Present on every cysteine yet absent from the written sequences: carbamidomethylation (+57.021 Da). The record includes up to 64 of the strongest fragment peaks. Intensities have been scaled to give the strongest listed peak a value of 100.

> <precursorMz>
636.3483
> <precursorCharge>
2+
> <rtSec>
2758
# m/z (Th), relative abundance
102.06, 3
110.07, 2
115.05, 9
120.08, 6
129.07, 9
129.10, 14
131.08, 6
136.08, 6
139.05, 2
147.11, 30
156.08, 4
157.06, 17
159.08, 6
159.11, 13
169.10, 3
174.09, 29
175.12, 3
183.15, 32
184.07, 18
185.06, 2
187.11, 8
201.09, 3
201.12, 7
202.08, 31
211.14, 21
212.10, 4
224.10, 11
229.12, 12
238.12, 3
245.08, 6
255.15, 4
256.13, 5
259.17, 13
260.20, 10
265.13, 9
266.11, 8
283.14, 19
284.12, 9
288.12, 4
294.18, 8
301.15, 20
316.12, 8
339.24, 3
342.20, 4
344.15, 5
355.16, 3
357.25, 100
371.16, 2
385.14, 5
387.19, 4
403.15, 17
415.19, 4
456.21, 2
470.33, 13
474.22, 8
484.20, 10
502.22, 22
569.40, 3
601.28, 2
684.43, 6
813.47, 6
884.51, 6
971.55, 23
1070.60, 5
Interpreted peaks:
* 147.11 = y1
* 260.20 = y2
* 357.25 = y3
* 470.33 = y4
* 569.40 = y5
* 684.43 = y6
* 813.47 = y7
* 884.51 = y8
* 971.55 = y9
* 1070.60 = y10
* 202.08 = b2
* 301.15 = b3
* 129.10 = y1-H2O
* 339.24 = y3-H2O
* 184.07 = b2-H2O
* 185.06 = b2-NH3
* 283.14 = b3-H2O
* 284.12 = b3-NH3
* 371.16 = b4-NH3
* 174.09 = a2
* 131.08 = internal SA-CO
* 159.08 = internal SA
* 159.11 = internal SV-CO
* 169.10 = internal SV-H2O
* 183.15 = internal IP-CO
* 187.11 = internal SV
* 201.09 = internal AE
* 211.14 = internal IP
* 245.08 = internal ED
* 288.12 = internal SAE
* 316.12 = internal AED
* 344.15 = internal EDV
* 387.19 = internal VSAE
* 403.15 = internal SAED
* 415.19 = internal AEDV
* 102.06 = immonium E
Sequence: NSVSAEDVIPIK (confident, 99%)
Modifications: none
Elemental formula: C55H94N14O20
Calculated monoisotopic mass: 1270.6769 Da
Error: +4.1 ppm
Intensity explained: 71%
Bond coverage: 10 of 11
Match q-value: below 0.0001
From protein: Uncharacterized protein (HMPREF9195_02278, A0AA87TE09)

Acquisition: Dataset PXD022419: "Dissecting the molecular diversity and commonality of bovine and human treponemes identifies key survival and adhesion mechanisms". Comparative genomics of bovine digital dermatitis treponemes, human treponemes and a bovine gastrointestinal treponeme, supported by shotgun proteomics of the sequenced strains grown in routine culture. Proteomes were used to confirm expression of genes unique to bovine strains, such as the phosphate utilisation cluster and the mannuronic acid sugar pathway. Conditions of this sample: material: cell pellet. The digesting enzyme was trypsin. The measurements were made on Q Exactive.